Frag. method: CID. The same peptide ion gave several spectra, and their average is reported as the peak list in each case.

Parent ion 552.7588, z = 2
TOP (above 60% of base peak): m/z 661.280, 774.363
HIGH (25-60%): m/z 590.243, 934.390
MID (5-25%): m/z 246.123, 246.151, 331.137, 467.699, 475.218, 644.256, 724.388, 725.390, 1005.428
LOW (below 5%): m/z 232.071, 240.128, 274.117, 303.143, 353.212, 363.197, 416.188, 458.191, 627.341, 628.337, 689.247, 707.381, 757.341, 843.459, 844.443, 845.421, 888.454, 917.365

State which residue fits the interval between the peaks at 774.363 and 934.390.
The step is 160.027; cysteine (C) with carbamidomethylation has residue mass 160.031 and matches it.

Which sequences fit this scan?
VAC(+57.02)LADNDAR
ID confidence: very high

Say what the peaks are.
mz,ion
246.151,y2
475.218,y4
590.243,y5
661.280,y6
774.363,y7
934.390,y8
467.699,y8 2+
1005.428,y9
331.137,b3
458.191,y4-NH3
644.256,y6-NH3
757.341,y7-NH3
917.365,y8-NH3
303.143,a3
232.071,internal-AC(+57.02)
246.123,internal-C(+57.02)L-CO
274.117,internal-C(+57.02)L
416.188,internal-AC(+57.02)LA

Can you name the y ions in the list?
y2, y4, y5, y6, y7, y8 and y9.

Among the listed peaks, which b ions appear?
b3.

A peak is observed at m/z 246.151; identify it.
The peak at m/z 246.151 comes from y2, that is, the last 2 residues (AR), charge 1+.